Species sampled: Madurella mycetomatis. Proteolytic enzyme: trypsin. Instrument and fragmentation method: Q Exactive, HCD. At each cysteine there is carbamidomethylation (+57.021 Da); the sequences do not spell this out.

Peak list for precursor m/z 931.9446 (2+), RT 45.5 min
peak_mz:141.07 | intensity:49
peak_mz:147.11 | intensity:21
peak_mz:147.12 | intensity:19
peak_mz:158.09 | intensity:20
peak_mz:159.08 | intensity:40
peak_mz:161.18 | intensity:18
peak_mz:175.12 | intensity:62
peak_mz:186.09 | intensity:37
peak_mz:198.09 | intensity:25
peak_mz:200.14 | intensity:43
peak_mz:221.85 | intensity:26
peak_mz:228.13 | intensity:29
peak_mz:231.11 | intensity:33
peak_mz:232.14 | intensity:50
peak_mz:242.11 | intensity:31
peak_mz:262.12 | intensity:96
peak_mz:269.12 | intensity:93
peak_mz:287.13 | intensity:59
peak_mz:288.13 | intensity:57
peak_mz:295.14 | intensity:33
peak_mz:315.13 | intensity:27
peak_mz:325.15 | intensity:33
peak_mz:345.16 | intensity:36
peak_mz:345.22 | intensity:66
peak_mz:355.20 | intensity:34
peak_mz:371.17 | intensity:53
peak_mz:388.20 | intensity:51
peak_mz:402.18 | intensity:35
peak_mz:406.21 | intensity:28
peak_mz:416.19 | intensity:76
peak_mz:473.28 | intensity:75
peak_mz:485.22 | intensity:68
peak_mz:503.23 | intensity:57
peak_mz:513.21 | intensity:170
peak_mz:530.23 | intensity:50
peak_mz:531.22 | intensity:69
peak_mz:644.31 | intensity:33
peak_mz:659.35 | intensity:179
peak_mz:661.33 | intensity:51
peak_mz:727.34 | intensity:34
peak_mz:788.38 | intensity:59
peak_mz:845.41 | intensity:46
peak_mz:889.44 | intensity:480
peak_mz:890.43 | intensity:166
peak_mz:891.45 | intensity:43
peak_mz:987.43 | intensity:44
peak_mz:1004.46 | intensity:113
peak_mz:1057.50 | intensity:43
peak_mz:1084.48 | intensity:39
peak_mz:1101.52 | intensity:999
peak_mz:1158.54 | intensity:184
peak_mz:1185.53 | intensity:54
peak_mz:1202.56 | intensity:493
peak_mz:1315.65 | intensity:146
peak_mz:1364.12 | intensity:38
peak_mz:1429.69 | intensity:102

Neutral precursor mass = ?
With 1.00728 as the proton mass, (m/z − 1.00728) × 2 = 1861.875 Da.

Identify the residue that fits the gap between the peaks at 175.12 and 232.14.
It works out to 57.02, which fits glycine (G) (residue mass 57.02).

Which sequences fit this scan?
AGGTFNITPDTEGEQLGR [0.99]

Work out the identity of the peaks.
141.07: internal GT-H2O
158.09: a3
159.08: internal GT
175.12: y1
186.09: b3
200.14: internal NI-CO
228.13: internal NI
232.14: y2
262.12: internal FN
269.12: b4-H2O
287.13: b4
315.13: internal GEQ
345.22: y3
416.19: b5-H2O
473.28: y4
530.23: b6-H2O
531.22: b6-NH3
644.31: b7-NH3
659.35: y6
661.33: b7
788.38: y7
889.44: y8
987.43: y9-NH3
1004.46: y9
1057.50: b11-H2O
1084.48: y10-NH3
1101.52: y10
1185.53: y11-NH3
1202.56: y11
1315.65: y12
1429.69: y13

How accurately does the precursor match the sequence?
Theoretical m/z 931.9476; mass error -3.2 ppm.